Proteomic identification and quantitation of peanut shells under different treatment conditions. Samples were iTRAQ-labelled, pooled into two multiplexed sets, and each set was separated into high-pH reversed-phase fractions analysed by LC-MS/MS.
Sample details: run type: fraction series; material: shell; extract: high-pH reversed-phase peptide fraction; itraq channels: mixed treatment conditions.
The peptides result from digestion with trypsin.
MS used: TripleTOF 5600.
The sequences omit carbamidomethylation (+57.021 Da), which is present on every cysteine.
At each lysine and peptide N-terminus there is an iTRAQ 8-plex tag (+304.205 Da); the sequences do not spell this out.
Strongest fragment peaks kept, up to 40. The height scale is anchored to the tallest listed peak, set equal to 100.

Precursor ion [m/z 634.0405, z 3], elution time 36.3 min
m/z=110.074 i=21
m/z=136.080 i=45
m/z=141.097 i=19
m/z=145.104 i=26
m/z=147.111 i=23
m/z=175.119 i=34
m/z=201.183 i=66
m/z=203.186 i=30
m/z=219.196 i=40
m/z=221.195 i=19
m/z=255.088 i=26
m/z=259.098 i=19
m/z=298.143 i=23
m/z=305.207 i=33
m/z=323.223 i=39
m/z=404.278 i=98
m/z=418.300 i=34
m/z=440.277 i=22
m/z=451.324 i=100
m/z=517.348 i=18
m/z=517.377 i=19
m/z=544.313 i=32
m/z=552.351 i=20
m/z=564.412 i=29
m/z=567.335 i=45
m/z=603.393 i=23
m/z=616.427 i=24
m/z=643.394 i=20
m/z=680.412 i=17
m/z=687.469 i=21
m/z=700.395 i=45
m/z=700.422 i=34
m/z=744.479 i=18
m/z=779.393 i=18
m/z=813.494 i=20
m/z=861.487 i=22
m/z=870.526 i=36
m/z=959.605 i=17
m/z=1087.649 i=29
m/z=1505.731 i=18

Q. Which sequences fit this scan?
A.
#1 IVVAGAGSAGIGVLNAAR: firm, 99%

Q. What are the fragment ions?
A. 175.12 = y1, 544.31 = y5, 643.39 = y6, 700.42 = y7, 813.49 = y8, 870.53 = y9, 418.30 = b1, 616.43 = b3, 687.47 = b4, 744.48 = b5, 1087.65 = b10

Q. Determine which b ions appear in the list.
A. b1, b3, b4, b5 and b10.

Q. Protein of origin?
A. Malic enzyme (Ahy_A02g010012, A0A445EIS2), residues 339 to 356; number of other genes with the same peptide: 2.

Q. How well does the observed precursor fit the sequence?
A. -11.1 ppm, based on a calculated m/z of 634.0476.

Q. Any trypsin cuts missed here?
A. Zero.